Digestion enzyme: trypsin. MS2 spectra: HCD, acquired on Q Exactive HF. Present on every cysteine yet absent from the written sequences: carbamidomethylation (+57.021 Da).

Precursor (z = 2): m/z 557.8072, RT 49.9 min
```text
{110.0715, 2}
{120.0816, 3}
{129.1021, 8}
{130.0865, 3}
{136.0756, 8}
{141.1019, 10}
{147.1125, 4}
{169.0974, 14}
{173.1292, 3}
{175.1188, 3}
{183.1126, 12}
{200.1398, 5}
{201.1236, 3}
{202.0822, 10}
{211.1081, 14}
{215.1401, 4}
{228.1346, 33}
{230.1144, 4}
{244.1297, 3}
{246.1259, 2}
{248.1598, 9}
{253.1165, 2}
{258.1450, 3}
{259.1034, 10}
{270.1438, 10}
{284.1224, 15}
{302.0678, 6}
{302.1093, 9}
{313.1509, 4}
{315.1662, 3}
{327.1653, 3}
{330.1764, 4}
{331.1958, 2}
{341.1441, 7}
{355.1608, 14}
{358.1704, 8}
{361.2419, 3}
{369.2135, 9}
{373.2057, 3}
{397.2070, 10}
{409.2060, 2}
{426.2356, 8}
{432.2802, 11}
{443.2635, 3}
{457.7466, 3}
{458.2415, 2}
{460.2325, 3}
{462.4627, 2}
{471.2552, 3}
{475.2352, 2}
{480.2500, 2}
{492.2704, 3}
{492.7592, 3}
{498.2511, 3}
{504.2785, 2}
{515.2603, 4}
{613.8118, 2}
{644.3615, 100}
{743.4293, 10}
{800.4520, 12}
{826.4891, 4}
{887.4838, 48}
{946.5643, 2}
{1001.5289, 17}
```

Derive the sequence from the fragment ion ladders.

The precursor m/z of 557.8072 at charge 2+ translates to a neutral mass of 1113.600 Da.

y series read C-terminus first; origin at water plus a proton (19.018):
y1 147.1125: +128.0947 = K
y2 248.1598: +101.0473 = T
y3 361.2419: +113.0821 = L/I
y4 432.2802: +71.0383 = A
y6 644.3615: +212.0813 = a gap that fits D + P (order open)
y7 743.4293: +99.0678 = V
y8 800.4520: +57.0227 = G
y9 887.4838: +87.0318 = S
y10 1001.5289: +114.0451 = N
Intact peptide (MH+) less the final y ion: 113.08 = L/I

b ions read from the N-terminal end; the starting point is a proton (1.007):
b2 228.1346: +227.1273 = a gap that fits A + R, or L/I + N, or Q + V (order open)
b3 315.1662: +87.0316 = S
b 471.2552: +156.0890 = a gap that fits R, or G + V (order open)

That gives LNSGV[gap 212.0813]ALTK; these steps do not settle the rest. Each L may be isoleucine.

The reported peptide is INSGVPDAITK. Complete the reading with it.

212.0813 = PD (calculated 212.080)
Whole peptide: calculated 1113.603 Da, measured 1113.600.

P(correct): 99%
Peak annotations:
129.10  y(1)-H2O+
130.09  y(1)-NH3+
147.11  y(1)+
200.14  a(2)+
202.08  NS internal
211.11  b(2)-NH3+
215.14  IT internal
228.13  b(2)+
244.13  SGV internal
248.16  y(2)+
259.10  NSG internal
284.12  PDA internal
315.17  b(3)+
355.16  b(4)-NH3+
358.17  NSGV internal
361.24  y(3)+
397.21  PDAI internal
432.28  y(4)+
443.26  a(5)+
471.26  b(5)+
492.76  y(10)-NH3++
644.36  y(6)+
743.43  y(7)+
800.45  y(8)+
887.48  y(9)+
1001.53  y(10)+